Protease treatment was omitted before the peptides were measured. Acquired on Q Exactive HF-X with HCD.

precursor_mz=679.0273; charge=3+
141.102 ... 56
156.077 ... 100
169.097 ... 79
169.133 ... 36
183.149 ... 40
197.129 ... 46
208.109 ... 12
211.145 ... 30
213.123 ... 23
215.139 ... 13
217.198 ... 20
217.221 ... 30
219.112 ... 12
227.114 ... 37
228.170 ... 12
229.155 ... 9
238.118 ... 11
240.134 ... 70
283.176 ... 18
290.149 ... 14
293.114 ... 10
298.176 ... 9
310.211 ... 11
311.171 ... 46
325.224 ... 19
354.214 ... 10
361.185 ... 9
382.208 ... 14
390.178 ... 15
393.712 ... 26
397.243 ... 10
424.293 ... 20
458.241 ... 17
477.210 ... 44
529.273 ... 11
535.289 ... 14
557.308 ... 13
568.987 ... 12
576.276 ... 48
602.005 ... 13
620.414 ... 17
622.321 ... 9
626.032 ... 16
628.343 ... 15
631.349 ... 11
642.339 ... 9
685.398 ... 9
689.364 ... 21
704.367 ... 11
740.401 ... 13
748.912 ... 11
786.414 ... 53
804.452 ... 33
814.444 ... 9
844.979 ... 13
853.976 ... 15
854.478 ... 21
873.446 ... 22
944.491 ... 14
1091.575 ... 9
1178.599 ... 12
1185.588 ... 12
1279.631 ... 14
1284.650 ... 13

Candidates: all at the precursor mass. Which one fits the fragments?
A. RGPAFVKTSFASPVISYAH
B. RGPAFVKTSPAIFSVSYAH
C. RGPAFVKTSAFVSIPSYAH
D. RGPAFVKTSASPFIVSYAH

Option: A; peptide: RGPAFVKTSFASPVISYAH. The counts of b and y ions that match are 11 for A, 8 for B, 9 for C and 9 for D.

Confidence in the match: probable, 90%
Marked peaks:
156.08,y1
227.11,y2
310.21,internal PVI
390.18,y3
393.71,y7^2
397.24,internal SPVI
477.21,y4
631.35,internal PVISYA
689.36,y6
704.37,y13^2
786.41,y7
873.45,y8
944.49,y9
1279.63,y12